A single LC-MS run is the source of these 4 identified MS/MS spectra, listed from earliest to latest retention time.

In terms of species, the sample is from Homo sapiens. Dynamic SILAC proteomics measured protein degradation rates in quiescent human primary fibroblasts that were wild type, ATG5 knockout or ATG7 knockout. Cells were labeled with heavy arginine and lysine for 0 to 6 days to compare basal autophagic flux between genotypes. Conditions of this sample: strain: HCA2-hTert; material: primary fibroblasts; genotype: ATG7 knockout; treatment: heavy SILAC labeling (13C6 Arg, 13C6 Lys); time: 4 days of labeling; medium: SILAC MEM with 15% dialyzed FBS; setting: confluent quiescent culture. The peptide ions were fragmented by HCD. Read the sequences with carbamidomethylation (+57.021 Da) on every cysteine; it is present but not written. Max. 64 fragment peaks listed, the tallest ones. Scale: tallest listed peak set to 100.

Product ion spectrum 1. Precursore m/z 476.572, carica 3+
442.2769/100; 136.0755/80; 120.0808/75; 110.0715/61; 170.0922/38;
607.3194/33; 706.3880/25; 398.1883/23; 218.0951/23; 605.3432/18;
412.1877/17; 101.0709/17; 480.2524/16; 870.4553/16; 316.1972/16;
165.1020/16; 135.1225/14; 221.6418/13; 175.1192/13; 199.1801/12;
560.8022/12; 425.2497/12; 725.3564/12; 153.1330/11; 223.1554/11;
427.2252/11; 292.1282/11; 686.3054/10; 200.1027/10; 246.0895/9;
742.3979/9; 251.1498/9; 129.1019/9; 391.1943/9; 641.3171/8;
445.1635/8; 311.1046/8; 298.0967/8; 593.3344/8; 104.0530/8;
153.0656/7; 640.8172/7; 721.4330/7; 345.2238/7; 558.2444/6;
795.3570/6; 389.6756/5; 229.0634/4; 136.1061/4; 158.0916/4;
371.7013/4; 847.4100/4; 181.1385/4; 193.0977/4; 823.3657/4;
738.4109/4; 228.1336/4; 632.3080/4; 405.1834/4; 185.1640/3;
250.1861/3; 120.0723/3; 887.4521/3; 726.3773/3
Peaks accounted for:
y1 +R 175.1192
y3 +GI 345.2238
y4 +P 442.2769
y4^2+ 221.6418
y5 +Y 605.3432
y6 +H 742.3979
y6^2+ 371.7013
y7 +Q 870.4553
y9^2+ +HI 560.8022
y10^2+ +C 640.8172
b3 +FCH 445.1635
b4 +I 558.2444
b5 +Q 686.3054
b6 +H 823.3657
b6^2+ 412.1877
y1-NH3 158.0916
y4-NH3 425.2497
y10-NH3^2+ 632.3080
internal HI-CO 223.1554
internal HI 251.1498
internal CH 298.0967
Imm-Q 101.0709
Imm-H 110.0715
Imm-F 120.0808
Imm-Y 136.0755
y10^2+ M+1 641.3171
Match: FCHIQHYPGIR - 0.99

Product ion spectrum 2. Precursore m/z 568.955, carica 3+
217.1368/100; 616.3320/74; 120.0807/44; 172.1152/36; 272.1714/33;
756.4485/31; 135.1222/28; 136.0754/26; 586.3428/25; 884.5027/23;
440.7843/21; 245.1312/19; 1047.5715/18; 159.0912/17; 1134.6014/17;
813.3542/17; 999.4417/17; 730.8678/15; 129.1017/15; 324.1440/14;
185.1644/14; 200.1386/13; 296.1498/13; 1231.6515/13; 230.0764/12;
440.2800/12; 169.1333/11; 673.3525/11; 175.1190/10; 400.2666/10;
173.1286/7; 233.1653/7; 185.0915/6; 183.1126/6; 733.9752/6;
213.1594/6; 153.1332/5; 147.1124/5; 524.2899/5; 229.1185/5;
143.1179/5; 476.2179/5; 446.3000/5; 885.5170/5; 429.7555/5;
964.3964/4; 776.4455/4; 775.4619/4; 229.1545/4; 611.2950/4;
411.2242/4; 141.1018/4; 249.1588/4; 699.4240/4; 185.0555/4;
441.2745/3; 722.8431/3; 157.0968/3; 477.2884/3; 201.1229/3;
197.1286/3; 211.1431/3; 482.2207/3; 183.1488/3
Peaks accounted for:
y1 +R 175.1190
y2 +P 272.1714
y3 +K 400.2666
y4 +W 586.3428
y5 +I 699.4240
y6 +G 756.4485
y7 +Q 884.5027
y8 +Y 1047.5715
y8^2+ 524.2899
y9 +S 1134.6014
y10 +P 1231.6515
y10^2+ 616.3320
y11^2+ +N 673.3525
y12^2+ +D 730.8678
b2 +MI 245.1312
a2 217.1368
internal PS-CO 157.0968
internal PS 185.0915
internal ID-CO 201.1229
internal ID 229.1185
internal DN 230.0764
Imm-Y 136.0754
Imm-W 159.0912
Match: MIDNPSYQGIWKPR - 0.99

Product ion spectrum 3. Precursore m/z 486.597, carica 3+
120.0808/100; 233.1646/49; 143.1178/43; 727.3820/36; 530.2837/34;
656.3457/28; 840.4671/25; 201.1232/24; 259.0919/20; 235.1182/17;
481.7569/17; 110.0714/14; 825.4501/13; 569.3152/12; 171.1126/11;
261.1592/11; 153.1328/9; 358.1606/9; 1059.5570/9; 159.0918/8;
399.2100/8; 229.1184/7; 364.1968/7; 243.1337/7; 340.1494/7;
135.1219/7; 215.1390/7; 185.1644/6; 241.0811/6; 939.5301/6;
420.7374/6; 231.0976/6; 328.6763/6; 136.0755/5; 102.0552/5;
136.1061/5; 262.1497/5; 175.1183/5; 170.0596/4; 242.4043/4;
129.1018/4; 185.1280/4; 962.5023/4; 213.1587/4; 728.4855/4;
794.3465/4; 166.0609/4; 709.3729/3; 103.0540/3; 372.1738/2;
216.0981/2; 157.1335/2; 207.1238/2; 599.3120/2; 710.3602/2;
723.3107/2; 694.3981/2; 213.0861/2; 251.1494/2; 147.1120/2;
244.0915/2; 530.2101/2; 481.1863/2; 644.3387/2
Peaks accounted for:
y1 +R 175.1183
y2 +S 262.1497
y3 +H 399.2100
y5 +GL 569.3152
y6 +S 656.3457
y6^2+ 328.6763
y7 +A 727.3820
y7^2+ 364.1968
y8 +L 840.4671
y8^2+ 420.7374
y9 +V 939.5301
y11^2+ +EE 599.3120
b2 +FL 261.1592
b10 1059.5570
y7-H2O 709.3729
y7-NH3 710.3602
a2 233.1646
internal GL-CO 143.1178
internal LA-CO 157.1335
internal GL 171.1126
internal LA 185.1280
internal VL-CO 185.1644
internal EV-CO 201.1232
internal VL 213.1587
internal LE-CO 215.1390
internal ASG 216.0981
internal EV 229.1184
internal EE-CO 231.0976
internal EE-H2O 241.0811
internal LE 243.1337
internal LH 251.1494
internal EE 259.0919
internal EEV-H2O 340.1494
internal EEV 358.1606
internal LEE 372.1738
Imm-E 102.0552
Imm-H 110.0714
Imm-F 120.0808
Match: FLEEVLASGLHSR - 0.99

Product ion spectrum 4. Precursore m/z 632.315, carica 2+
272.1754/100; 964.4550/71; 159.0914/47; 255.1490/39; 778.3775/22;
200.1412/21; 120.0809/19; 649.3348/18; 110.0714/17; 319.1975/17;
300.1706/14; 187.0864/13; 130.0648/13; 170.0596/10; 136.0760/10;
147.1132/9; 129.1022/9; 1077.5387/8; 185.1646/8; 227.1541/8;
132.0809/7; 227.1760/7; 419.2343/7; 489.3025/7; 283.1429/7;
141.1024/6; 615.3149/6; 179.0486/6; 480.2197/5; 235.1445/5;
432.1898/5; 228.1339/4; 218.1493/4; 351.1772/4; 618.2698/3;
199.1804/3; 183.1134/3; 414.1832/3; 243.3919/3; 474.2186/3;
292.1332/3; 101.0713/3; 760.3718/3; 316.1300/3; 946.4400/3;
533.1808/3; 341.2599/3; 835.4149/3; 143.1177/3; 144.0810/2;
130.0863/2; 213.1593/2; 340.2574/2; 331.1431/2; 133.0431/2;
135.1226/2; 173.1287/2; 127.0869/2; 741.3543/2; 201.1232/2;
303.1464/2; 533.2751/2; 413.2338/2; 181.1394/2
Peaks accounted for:
y1 +K 147.1132
y2 +A 218.1493
y3 +T 319.1975
y5 +GI 489.3025
y6 +C 649.3348
y7 +E 778.3775
y8 +W 964.4550
y9 +I 1077.5387
b2 +WI 300.1706
y1-H2O 129.1022
y1-NH3 130.0863
y2-H2O 200.1412
y2-NH3 201.1232
y7-H2O 760.3718
y8-H2O 946.4400
y8-NH3^2+ 474.2186
a2 272.1754
internal WE 316.1300
internal CGI 331.1431
internal CGIT 432.1898
internal WECG 533.1808
Imm-C(cam) 133.0431
Imm-W 159.0914
Match: WIWECGITAK - 0.99